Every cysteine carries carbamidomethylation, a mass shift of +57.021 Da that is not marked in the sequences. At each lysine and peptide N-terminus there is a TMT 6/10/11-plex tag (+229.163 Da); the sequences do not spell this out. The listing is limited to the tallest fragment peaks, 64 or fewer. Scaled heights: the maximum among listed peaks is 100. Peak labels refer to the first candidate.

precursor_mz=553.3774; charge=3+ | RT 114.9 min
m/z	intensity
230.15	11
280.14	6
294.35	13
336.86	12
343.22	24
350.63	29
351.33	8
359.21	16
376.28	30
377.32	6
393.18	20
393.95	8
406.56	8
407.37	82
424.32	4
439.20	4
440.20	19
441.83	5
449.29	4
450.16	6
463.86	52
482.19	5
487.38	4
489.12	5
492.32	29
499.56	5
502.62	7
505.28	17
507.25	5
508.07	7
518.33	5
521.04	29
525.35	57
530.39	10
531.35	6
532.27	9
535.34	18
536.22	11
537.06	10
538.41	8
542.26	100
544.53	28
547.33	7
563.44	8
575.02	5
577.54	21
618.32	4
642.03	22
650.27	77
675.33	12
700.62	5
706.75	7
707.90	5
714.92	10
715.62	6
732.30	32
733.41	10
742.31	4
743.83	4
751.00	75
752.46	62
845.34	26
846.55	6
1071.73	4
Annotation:
y1	376.28
y2	505.28
y3	618.32
y4	675.33
y5	732.30
y6	845.34
y8	1071.73
b1++	294.35
b2	700.62
b2++	350.63
b3++	407.37
b4++	463.86
b5++	492.32
b6++	521.04
b7++	577.54
b8++	642.03
y1-NH3	359.21
y1 isotope	377.32
y5 isotope	733.41
Candidate: KLILGGLEK
Certainty: firm, 99%
Elemental formula: C69[13C]12H143N14[15N]3O18; Theoretical neutral mass: 1657.1111 Da; Mass error: -0.4 ppm; Share of listed intensity explained: 38%; Bond coverage: 8 of 8; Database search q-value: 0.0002; Protein: Microsomal triglyceride transfer protein large subunit (MTTP, P55157); Location: 455-463; Species: Homo sapiens; Precursor neutral mass: 1657.110 Da; Stretches of unproven order: none

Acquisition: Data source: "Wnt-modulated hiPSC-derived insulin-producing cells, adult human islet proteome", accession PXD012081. The specimen is from Homo sapiens. Experimental condition: run type: fraction series; material: hiPSC-derived pancreatic endocrine cells and adult pancreatic islets (mixed in TMT pool); extract: basic pH reversed-phase peptide fraction. The proteins underwent trypsin digestion. The peptide ions were fragmented by CID; the mass spectrometer was Orbitrap Fusion. Expect fragment mass errors of up to 0.5 m/z.